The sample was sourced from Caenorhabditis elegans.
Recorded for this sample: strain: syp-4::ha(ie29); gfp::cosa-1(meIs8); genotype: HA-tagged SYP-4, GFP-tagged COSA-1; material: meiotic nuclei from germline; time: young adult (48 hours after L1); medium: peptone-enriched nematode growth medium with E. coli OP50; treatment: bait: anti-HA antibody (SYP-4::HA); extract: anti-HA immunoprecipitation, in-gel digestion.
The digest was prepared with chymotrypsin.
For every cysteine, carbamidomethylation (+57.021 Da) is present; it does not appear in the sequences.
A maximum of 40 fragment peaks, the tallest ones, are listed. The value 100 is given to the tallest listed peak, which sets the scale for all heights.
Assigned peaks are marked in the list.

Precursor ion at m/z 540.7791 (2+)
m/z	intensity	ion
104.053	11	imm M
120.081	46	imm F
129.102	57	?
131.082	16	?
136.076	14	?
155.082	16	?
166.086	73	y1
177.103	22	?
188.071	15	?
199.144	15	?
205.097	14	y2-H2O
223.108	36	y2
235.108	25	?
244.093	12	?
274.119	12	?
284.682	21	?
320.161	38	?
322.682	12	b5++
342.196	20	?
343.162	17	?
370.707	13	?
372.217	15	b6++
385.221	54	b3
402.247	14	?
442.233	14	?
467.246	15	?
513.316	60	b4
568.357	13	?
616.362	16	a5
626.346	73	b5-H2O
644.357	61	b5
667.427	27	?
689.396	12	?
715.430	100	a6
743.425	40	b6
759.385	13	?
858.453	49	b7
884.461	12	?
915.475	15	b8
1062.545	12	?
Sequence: RLDKMVDGF (secure)
PTMs: none | Monoisotopic mass: 1079.5434 Da | Error: +0.3 ppm | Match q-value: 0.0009 | Protein's organism: Caenorhabditis elegans | Precursor neutral mass: 1079.544 Da